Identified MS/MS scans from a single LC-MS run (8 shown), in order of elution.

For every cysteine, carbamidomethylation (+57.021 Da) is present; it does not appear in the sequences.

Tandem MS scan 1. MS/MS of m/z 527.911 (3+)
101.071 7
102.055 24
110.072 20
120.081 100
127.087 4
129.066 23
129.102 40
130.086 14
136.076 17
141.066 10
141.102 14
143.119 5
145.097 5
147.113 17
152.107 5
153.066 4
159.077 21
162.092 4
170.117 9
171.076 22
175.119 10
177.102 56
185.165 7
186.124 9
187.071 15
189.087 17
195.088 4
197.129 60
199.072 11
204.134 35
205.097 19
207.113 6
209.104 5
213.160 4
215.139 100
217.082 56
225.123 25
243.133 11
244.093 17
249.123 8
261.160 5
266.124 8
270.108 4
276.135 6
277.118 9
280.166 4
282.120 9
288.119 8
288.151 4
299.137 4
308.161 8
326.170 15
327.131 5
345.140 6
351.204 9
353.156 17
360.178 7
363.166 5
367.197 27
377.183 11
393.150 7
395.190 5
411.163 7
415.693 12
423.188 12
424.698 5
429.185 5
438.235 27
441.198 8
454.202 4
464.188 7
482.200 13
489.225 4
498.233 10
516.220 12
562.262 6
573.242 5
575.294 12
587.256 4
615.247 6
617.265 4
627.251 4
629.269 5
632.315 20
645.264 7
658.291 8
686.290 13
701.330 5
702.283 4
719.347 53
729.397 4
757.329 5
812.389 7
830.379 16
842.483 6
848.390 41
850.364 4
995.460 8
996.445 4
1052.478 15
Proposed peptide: ELTDAGFESGHAYGK (0.99)
Chemical formula: C69H100N18O25 | Cleavages seen: 12 of 14
Labelled peaks: 101.071 int(AG-CO) | 102.055 a1 | 110.072 immonium H | 120.081 immonium F | 129.066 int(AG) | 129.102 y1-H2O | 130.086 y1-NH3 | 136.076 immonium Y | 147.113 y1 | 159.077 int(DA-CO) | 177.102 int(GF-CO) | 186.124 y2-H2O | 187.071 int(DA) | 189.087 int(TD-CO) | 195.088 int(GH) | 199.072 int(TD-H2O) | 204.134 y2 | 205.097 int(GF) | 209.104 int(HA) | 215.139 a2 | 217.082 int(TD) | 225.123 b2-H2O | 243.133 b2 | 244.093 int(DAG) | 249.123 int(FE-CO) | 266.124 int(GHA) | 270.108 int(TDA-H2O) | 276.135 int(AGF) | 277.118 int(FE) | 282.120 int(SGH) | 288.119 int(TDA) | 288.151 y5 2+ | 326.170 b3-H2O | 345.140 int(TDAG) | 353.156 int(SGHA) | 360.178 y7 2+ | 367.197 y3 | 411.163 int(ESGH) | 415.693 y8-H2O 2+ | 424.698 y8 2+ | 429.185 int(GHAY) | 438.235 y4 | 441.198 b4-H2O | 489.225 y9-H2O 2+ | 498.233 y9 2+ | 562.262 y11 2+ | 575.294 y5 | 632.315 y6 | 701.330 y7-H2O | 719.347 y7 | 830.379 y8-H2O | 848.390 y8 | 995.460 y9 | 1052.478 y10

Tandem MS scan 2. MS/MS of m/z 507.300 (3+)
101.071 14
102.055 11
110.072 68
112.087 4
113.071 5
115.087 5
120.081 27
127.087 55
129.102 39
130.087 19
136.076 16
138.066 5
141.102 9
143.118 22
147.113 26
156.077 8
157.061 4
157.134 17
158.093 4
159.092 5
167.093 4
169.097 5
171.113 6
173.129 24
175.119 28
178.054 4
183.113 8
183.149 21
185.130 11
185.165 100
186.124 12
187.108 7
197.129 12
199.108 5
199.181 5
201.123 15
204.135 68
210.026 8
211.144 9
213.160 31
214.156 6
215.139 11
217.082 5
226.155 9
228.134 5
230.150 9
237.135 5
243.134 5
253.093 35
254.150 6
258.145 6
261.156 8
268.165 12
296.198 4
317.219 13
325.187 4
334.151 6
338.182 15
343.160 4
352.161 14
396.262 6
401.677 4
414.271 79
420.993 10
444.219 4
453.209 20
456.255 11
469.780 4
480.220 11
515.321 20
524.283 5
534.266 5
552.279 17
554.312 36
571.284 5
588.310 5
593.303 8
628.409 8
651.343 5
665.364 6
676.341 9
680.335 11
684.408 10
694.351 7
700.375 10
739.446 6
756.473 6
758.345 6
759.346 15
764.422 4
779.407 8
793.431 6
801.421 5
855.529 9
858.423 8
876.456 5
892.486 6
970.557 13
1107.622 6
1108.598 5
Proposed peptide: IVTVHDVQITPLGK (0.99)
Chemical formula: C69H118N18O20 | Cleavages seen: 11 of 13
Labelled peaks: 101.071 immonium Q | 110.072 immonium H | 129.102 y1-H2O | 130.087 y1-NH3 | 147.113 y1 | 185.165 a2 | 186.124 y2-H2O | 187.108 y2-NH3 | 204.135 y2 | 213.160 b2 | 268.165 int(PLG) | 296.198 b3-H2O | 317.219 y3 | 338.182 int(TVH) | 343.160 int(DVQ) | 352.161 int(VHD) | 396.262 y4-H2O | 414.271 y4 | 453.209 int(TVHD) | 480.220 int(HDVQ) | 515.321 y5 | 554.312 y10 2+ | 628.409 y6 | 665.364 b6 | 739.446 y7-NH3 | 756.473 y7 | 764.422 b7 | 855.529 y8 | 892.486 b8 | 970.557 y9 | 1107.622 y10

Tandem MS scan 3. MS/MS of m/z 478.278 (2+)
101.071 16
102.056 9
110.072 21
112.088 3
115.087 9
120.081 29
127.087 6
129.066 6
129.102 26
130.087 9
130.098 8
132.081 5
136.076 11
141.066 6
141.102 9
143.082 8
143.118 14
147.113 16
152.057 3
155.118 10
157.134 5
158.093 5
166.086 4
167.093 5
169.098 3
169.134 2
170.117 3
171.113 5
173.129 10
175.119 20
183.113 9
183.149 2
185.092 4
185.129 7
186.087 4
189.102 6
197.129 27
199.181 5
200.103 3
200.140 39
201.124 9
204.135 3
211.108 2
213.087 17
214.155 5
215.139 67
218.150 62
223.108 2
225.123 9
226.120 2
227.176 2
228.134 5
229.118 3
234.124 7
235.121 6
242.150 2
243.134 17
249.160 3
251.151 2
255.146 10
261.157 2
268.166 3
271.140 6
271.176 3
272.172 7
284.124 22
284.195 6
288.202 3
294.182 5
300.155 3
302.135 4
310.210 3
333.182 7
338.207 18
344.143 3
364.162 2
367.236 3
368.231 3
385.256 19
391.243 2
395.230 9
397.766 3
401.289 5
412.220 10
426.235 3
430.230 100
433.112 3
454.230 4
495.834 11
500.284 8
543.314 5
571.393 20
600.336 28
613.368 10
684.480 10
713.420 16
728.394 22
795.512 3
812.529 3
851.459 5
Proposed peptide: ELLGIPDAK (0.99)
Chemical formula: C43H74N10O14 | Cleavages seen: 6 of 8 | Source protein: Uncharacterized protein (A1356_20760, A0A291IJV7)
Labelled peaks: 102.056 a1 | 129.102 y1-H2O | 130.087 y1-NH3 | 147.113 y1 | 200.140 y2-H2O | 201.124 y2-NH3 | 215.139 a2 | 218.150 y2 | 225.123 b2-H2O | 243.134 b2 | 268.166 int(GIP) | 284.124 int(PDA) | 284.195 int(LLG) | 338.207 b3-H2O | 395.230 b4-H2O | 412.220 y4-H2O | 430.230 y4 | 543.314 y5 | 600.336 y6 | 713.420 y7
Probable second peptide in the scan: NIDLDLPR, charge 2, m/z 478.26; its peaks: 175.119 y1 | 228.134 b2 | 272.172 y2 | 385.256 y3 | 500.284 y4 | 613.368 y5 | 728.394 y6

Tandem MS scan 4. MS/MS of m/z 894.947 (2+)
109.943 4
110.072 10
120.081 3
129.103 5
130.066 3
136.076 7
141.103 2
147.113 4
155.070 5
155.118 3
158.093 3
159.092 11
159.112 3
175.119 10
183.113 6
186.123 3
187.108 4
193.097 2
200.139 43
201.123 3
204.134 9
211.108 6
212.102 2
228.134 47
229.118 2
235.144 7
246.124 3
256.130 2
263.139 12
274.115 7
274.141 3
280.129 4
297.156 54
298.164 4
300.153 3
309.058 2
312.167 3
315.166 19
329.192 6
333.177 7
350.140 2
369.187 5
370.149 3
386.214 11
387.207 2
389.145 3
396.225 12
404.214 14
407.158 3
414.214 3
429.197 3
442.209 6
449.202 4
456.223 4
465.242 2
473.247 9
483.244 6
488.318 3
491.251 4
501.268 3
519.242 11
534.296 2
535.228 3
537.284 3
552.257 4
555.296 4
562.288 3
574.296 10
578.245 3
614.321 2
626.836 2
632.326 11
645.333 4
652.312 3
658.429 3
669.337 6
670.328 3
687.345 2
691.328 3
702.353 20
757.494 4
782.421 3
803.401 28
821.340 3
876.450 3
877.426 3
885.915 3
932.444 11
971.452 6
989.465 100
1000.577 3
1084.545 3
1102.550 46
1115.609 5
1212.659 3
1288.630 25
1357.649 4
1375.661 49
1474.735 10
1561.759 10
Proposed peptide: NLSVSWLGETGATSGPGR (0.99)
Chemical formula: C76H121N23O27 | Cleavages seen: 15 of 17 | Source protein: cytochrome-c oxidase (A1356_12570, A0A291II25)
Labelled peaks: 158.093 y1-NH3 | 159.092 immonium W | 159.112 int(SV-CO) | 175.119 y1 | 183.113 int(LS-H2O) | 187.108 int(SV) | 200.139 a2 | 201.123 int(LS) | 211.108 b2-NH3 | 212.102 int(GPG) | 228.134 b2 | 256.130 int(SVS-H2O) | 274.141 int(SVS) | 297.156 b3-H2O | 312.167 y3-NH3 | 315.166 b3 | 329.192 y3 | 369.187 y4-NH3 | 386.214 y4 | 396.225 b4-H2O | 456.223 y5-NH3 | 473.247 y5 | 501.268 b5 | 574.296 y6 | 645.333 y7 | 669.337 b6-H2O | 687.345 b6 | 702.353 y8 | 782.421 b7-H2O | 803.401 y9 | 932.444 y10 | 971.452 y11-H2O | 989.465 y11 | 1084.545 y12-H2O | 1102.550 y12 | 1288.630 y13 | 1357.649 y14-H2O | 1375.661 y14 | 1474.735 y15 | 1561.759 y16

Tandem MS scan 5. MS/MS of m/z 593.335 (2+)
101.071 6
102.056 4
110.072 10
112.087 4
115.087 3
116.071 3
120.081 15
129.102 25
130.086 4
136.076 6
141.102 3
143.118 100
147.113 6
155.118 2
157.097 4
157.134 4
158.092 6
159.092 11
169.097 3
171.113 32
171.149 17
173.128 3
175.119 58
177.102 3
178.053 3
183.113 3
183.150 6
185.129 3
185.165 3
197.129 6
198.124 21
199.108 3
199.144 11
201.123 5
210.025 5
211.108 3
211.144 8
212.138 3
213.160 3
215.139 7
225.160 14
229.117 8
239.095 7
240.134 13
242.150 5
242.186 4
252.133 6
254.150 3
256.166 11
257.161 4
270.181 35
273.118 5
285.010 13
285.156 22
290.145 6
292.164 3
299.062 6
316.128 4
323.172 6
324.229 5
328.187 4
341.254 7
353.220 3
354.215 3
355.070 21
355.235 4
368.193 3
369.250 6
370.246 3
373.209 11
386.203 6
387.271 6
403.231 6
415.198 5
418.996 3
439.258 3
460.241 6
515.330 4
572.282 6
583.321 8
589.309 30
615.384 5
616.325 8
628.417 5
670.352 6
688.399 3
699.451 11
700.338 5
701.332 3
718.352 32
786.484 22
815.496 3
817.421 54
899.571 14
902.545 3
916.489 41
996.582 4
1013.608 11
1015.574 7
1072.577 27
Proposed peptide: IGVVVEWLDR (0.99)
Chemical formula: C55H88N14O15 | Cleavages seen: 9 of 9
Labelled peaks: 102.056 immonium E | 112.087 immonium R-NH3 | 129.102 int(GV-CO) | 143.118 a2 | 157.097 int(GV) | 158.092 y1-NH3 | 159.092 immonium W | 171.113 b2 | 171.149 int(VV-CO) | 175.119 y1 | 199.144 int(VV) | 201.123 int(VE-CO) | 211.108 int(VE-H2O) | 229.117 int(VE) | 242.186 a3 | 256.166 int(GVV) | 270.181 b3 | 273.118 y2-NH3 | 290.145 y2 | 316.128 int(EW) | 328.187 int(VVE) | 341.254 a4 | 355.235 int(GVVV) | 369.250 b4 | 386.203 y3-NH3 | 403.231 y3 | 415.198 int(VEW) | 572.282 y4-NH3 | 589.309 y4 | 700.338 y5-H2O | 701.332 y5-NH3 | 718.352 y5 | 817.421 y6 | 916.489 y7 | 1072.577 y9

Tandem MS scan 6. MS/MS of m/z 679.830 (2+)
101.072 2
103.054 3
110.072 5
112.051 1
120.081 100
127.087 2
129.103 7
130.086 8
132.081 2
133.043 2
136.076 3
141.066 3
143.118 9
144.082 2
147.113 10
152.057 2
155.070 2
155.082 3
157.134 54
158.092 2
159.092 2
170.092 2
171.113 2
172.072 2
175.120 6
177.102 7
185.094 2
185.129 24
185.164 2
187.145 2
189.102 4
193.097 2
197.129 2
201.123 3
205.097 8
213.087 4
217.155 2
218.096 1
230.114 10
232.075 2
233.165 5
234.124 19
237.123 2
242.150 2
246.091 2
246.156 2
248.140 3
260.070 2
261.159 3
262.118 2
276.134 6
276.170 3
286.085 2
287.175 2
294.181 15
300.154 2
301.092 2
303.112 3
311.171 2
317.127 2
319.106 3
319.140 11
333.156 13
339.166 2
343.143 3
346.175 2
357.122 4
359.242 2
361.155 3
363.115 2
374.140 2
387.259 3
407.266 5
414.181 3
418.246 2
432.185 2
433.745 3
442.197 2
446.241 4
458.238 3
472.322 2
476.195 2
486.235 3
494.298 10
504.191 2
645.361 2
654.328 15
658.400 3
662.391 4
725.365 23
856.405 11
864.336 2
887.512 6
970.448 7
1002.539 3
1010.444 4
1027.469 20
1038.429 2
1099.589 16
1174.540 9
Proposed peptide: ALFGNMACSLFK (0.99)
Chemical formula: C61H95N15O16S2 | Cleavages seen: 10 of 11 | Source protein: Large ribosomal subunit protein bL17 (rplQ, A0A291IND9)
Labelled peaks: 120.081 immonium F | 129.103 y1-H2O | 130.086 y1-NH3 | 133.043 immonium C(cam) | 147.113 y1 | 157.134 a2 | 172.072 int(GN) | 177.102 int(FG-CO) | 185.129 b2 | 201.123 int(SL) | 205.097 int(FG) | 218.096 int(NM-CO) | 232.075 int(AC) | 233.165 int(LF-CO) | 246.091 int(NM) | 261.159 int(LF) | 276.170 y2-H2O | 294.181 y2 | 303.112 int(GNM) | 317.127 int(NMA) | 319.106 int(ACS) | 319.140 int(FGN) | 343.143 int(CSL-H2O) | 361.155 int(CSL) | 363.115 int(MAC) | 407.266 y3 | 486.235 b5-NH3 | 494.298 y4 | 654.328 y5 | 725.365 y6 | 856.405 y7 | 970.448 y8 | 1010.444 y9-NH3 | 1027.469 y9 | 1174.540 y10

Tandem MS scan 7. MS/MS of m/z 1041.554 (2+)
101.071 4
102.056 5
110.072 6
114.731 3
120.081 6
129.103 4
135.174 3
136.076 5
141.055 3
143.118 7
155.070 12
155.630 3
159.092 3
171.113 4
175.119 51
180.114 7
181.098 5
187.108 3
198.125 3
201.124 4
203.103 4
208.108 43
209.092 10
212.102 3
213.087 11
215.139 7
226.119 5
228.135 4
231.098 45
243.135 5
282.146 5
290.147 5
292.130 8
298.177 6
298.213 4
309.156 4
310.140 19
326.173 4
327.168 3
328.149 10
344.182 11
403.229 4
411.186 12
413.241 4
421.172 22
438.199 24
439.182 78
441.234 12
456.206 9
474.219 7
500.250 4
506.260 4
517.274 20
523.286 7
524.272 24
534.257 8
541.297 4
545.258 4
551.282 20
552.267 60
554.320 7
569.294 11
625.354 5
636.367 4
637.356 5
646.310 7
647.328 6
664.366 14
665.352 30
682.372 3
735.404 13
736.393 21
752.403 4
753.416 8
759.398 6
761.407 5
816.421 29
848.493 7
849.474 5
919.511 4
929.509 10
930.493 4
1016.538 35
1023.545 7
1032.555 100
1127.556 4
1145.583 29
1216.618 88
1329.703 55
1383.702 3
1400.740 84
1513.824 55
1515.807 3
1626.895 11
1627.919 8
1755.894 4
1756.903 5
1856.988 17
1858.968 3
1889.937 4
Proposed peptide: QPTEIIAIAESLGLENIDR (0.99)
Chemical formula: C90H152N24O32 | Cleavages seen: 17 of 18 | Source protein: Transcription termination factor Rho (rho, A0A177NYE6)
Labelled peaks: 101.071 a1 | 102.056 immonium E | 143.118 int(LG-CO) | 171.113 int(LG) | 175.119 y1 | 198.125 a2 | 201.124 int(SL) | 203.103 int(TE-CO) | 208.108 b2-H2O | 209.092 b2-NH3 | 213.087 int(TE-H2O) | 215.139 int(EI-CO) | 226.119 b2 | 228.135 int(NI) | 231.098 int(TE) | 243.135 int(EI) | 290.147 y2 | 298.213 int(IIA) | 309.156 b3-H2O | 310.140 b3-NH3 | 326.173 int(TEI-H2O) | 327.168 b3 | 328.149 int(PTE) | 344.182 int(TEI) | 403.229 y3 | 413.241 int(LGLE) | 438.199 b4-H2O | 439.182 b4-NH3 | 441.234 int(PTEI) | 456.206 b4 | 500.250 y4-NH3 | 517.274 y4 | 541.297 a5 | 551.282 b5-H2O | 552.267 b5-NH3 | 554.320 int(PTEII) | 569.294 b5 | 625.354 int(PTEIIA) | 646.310 y5 | 664.366 b6-H2O | 665.352 y12 2+ | 682.372 b6 | 735.404 b7-H2O | 736.393 b7-NH3 | 753.416 b7 | 759.398 y6 | 816.421 y7 | 848.493 b8-H2O | 849.474 b8-NH3 | 919.511 b9-H2O | 929.509 y8 | 1016.538 y9 | 1032.555 precursor-H2O 2+ | 1127.556 y10-H2O | 1145.583 y10 | 1216.618 y11 | 1329.703 y12 | 1383.702 y13-NH3 | 1400.740 y13 | 1513.824 y14 | 1626.895 y15 | 1856.988 y17

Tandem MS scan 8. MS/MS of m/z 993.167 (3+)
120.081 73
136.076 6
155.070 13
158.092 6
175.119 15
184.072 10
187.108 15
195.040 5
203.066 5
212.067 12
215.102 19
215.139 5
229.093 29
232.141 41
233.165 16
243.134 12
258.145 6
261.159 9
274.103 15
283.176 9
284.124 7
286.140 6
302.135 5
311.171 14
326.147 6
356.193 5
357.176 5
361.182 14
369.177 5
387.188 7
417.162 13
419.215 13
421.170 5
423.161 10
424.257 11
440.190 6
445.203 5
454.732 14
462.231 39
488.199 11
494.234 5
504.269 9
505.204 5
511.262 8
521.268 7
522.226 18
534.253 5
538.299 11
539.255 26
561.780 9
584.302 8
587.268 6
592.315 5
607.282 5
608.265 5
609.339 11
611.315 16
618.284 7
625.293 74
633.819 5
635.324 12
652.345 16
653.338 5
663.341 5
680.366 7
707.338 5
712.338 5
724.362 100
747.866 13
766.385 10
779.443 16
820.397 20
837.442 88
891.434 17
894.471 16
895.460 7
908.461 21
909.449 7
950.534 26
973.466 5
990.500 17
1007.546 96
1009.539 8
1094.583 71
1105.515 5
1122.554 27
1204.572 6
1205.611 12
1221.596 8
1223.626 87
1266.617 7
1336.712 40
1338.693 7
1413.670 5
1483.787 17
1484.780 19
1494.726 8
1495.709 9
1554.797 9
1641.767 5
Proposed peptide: NNPGGVLNAAVDVSDAFIESGLIVYTEGR (0.99)
Chemical formula: C130H205N35O45 | Cleavages seen: 21 of 28
Labelled peaks: 120.081 immonium F | 136.076 immonium Y | 158.092 y1-NH3 | 175.119 y1 | 187.108 int(VS) | 203.066 int(SD) | 212.067 b2-NH3 | 215.102 int(VD) | 215.139 int(IE-CO) | 229.093 b2 | 232.141 y2 | 233.165 int(FI-CO) | 243.134 int(IE) | 258.145 int(SGL) | 261.159 int(FI) | 274.103 int(SDA) | 284.124 int(DVS-H2O) | 286.140 int(AVD) | 302.135 int(DVS) | 311.171 int(PGGV) | 326.147 b3 | 356.193 int(NAAV) | 357.176 int(AAVD) | 361.182 y3 | 387.188 int(IESG) | 417.162 int(DVSD) | 421.170 int(SDAF) | 423.161 b5-NH3 | 424.257 int(PGGVL) | 440.190 b5 | 445.203 y4-NH3 | 462.231 y4 | 511.262 a6 | 522.226 b6-NH3 | 538.299 int(PGGVLN) | 539.255 b6 | 607.282 y5-H2O | 608.265 y5-NH3 | 625.293 y5 | 635.324 b7-NH3 | 652.345 b7 | 707.338 y6-NH3 | 724.362 y6 | 766.385 b8 | 820.397 b9-NH3 | 837.442 y7 | 891.434 b10-NH3 | 908.461 b10 | 950.534 y8 | 990.500 b11-NH3 | 1094.583 y10 | 1105.515 b12-NH3 | 1122.554 b12 | 1205.611 y11-H2O | 1223.626 y11 | 1336.712 y12 | 1483.787 y13 | 1484.780 y13 isotope | 1494.726 b16 | 1554.797 y14 | 1641.767 b17

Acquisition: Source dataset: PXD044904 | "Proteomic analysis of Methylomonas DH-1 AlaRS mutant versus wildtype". The material is from Methylomonas sp. The study asks why a single-point mutation (L219M) in alanyl-tRNA synthetase raises lactate tolerance in the methanotroph Methylomonas sp. DH-1. Whole-cell proteomes of strains carrying wild-type AlaRS or AlaRS L219M were compared under normal growth and lactate stress. Protein digestion was performed with trypsin. How were the spectra acquired? On Q Exactive Plus, using HCD.